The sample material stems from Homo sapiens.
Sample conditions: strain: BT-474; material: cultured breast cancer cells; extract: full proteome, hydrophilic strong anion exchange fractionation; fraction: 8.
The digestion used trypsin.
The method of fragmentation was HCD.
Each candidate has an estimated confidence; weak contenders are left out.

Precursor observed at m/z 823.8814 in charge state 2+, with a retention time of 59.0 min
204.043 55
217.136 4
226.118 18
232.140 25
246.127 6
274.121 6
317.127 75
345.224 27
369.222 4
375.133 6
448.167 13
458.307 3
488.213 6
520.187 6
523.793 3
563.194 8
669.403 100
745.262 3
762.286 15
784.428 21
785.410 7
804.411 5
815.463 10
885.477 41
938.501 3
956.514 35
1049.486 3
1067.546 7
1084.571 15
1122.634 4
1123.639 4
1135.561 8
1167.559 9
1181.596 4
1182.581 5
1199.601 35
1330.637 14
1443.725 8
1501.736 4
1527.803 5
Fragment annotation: 232.140: y2, 345.224: y3, 458.307: y4, 669.403: y6, 784.428: y7, 885.477: y8, 956.514: y9, 1084.571: y10, 1199.601: y11, 1330.637: y12, 1443.725: y13, 204.043: b1, 317.127: b2, 448.167: b3, 563.194: b4, 762.286: b6, 938.501: y9-H2O, 1067.546: y10-NH3, 1181.596: y11-H2O, 1182.581: y11-NH3, 745.262: b6-NH3, 375.133: int(MDQ), 488.213: int(LMDQ)
Putative peptide: (+43.01)-C(+57.02)LMDQATDPNILGR
Chance of being right: 99%
PTMs: carbamylation on the N-terminus and carbamidomethylation on C1; Calculated mass: 1645.7552 Da; Precursor error: -4.2 ppm; Bond coverage: 11 of 13; Protein: DNA-dependent protein kinase catalytic subunit (PRKDC, P78527); Organism: Homo sapiens; Measured neutral mass: 1645.748 Da